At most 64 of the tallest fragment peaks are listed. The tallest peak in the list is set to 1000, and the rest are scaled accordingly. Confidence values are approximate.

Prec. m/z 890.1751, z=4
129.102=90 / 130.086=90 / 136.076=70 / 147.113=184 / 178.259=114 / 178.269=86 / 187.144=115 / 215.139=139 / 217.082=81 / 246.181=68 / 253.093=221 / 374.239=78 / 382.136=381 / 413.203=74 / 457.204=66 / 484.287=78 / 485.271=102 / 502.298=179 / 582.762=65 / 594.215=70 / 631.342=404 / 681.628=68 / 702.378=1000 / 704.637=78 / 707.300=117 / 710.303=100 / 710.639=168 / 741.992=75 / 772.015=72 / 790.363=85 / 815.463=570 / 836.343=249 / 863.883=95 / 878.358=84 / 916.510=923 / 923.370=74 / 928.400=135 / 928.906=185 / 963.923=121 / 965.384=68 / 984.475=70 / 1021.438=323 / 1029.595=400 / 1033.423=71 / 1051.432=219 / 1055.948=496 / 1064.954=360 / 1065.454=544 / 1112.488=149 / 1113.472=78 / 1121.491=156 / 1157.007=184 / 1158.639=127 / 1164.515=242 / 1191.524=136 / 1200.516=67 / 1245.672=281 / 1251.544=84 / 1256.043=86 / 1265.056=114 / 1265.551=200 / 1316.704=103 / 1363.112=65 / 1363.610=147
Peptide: DHEPDLESQISKAEM(+15.99)EADSLASELTLAEQQVK (confidence 99%)
Modified residues: oxidation on M15
Explained intensity: 91%
Cleavages seen: 27 of 31
Source protein: Structural maintenance of chromosomes protein 4 (SMC4, Q12267)
Position in protein: 884-915
Order not fixed by the main ion series: D1-H2, P4-D5, K12-E14
Ions assigned: 129.102 = y1-H2O, 130.086 = y1-NH3, 147.113 = y1, 187.144 = int(LT-CO), 215.139 = int(LT), 217.082 = int(ES), 246.181 = y2, 253.093 = b2, 374.239 = y3, 382.136 = b3, 457.204 = int(AEQQ), 484.287 = y4-H2O, 485.271 = y4-NH3, 502.298 = y4, 582.762 = b10++, 594.215 = b5, 631.342 = y5, 702.378 = y6, 707.300 = b6, 710.303 = b19+++, 710.639 = b19+++ iso1, 790.363 = b14++, 815.463 = y7, 836.343 = b7, 863.883 = b15++, 916.510 = y8, 923.370 = b8, 928.400 = b16++, 928.906 = b16++ iso1, 963.923 = b17++, 1021.438 = b18++, 1029.595 = y9, 1033.423 = b9-H2O, 1051.432 = b9, 1055.948 = b19-H2O++, 1064.954 = b19++, 1065.454 = b19++ iso1, 1112.488 = b20-H2O++, 1121.491 = b20++, 1157.007 = b21++, 1158.639 = y10, 1164.515 = b10, 1191.524 = b22-H2O++, 1245.672 = y11, 1251.544 = b11, 1256.043 = b23-H2O++, 1265.056 = b23++, 1265.551 = b23++ iso1, 1316.704 = y12, 1363.112 = b25-H2O++, 1363.610 = b25-NH3++

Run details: The sample originates from Saccharomyces cerevisiae. Purified proteins crosslinked with BS3 (or EDC/NHS), resolved by SDS-PAGE, bands reduced, alkylated, digested with GluC plus trypsin or trypsin only; EASY-Spray 50 cm C18 nanoLC, Orbitrap Fusion Lumos, high/high MS and MS2 in Orbitrap. The sample: material: recombinant full-length Sgo1 with condensin holo-complex; treatment: BS3 crosslinking; extract: gel band, GluC then trypsin digest. Digestion was done with trypsin. Note that the instrument was Orbitrap Fusion Lumos.